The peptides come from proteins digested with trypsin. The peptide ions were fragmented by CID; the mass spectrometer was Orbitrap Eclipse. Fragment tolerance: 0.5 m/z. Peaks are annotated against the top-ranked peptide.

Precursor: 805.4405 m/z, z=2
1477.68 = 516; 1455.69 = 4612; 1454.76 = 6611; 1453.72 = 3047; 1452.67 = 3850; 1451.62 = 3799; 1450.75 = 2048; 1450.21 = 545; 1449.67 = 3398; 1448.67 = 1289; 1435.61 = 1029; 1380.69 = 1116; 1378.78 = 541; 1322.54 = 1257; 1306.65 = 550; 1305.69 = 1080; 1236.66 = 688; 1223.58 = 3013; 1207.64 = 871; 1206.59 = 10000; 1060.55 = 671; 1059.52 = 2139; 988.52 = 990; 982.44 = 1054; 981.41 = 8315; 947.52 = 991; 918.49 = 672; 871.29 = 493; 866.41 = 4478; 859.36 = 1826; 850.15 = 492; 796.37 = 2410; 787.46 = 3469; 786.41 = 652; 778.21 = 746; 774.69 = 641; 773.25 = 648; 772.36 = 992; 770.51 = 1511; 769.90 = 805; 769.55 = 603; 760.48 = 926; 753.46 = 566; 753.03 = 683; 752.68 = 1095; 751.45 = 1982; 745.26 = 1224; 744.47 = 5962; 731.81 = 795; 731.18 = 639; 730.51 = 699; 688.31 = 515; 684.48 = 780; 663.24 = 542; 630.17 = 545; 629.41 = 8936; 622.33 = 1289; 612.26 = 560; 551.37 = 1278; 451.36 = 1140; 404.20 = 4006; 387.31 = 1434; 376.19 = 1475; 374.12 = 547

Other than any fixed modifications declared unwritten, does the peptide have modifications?
Yes, modified as follows: a TMTpro tag on the N-terminus.

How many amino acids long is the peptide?
The peptide has 11 residues.

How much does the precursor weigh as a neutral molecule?
1608.866 Da; that is (m/z − 1.00728) times 2.

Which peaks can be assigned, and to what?
387.31 y3 +VLR | 629.41 y5 +LE | 744.47 y6 +D | 859.36 y7 +D | 988.52 y8 +E | 1059.52 y9 +A | 1206.59 y10 +F | 404.20 b1 +(+304.21)-V | 551.37 b2 +F | 622.33 b3 +A | 751.45 b4 +E | 866.41 b5 +D | 981.41 b6 +D | 1223.58 b8 +LE | 1322.54 b9 +V | 1435.61 b10 +L | 376.19 a1 | 796.37 precursor-H2O++ | 982.44 b6 iso1 | 1060.55 y9 iso1 | 1207.64 y10 iso1

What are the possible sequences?
(+304.21)-VFAEDDLEVLR, high, 99%

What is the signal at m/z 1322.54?
The peak at m/z 1322.54 is assigned to b9, which represents the first 9 residues (VFAEDDLEV), charge 1+.

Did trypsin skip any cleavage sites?
No, none.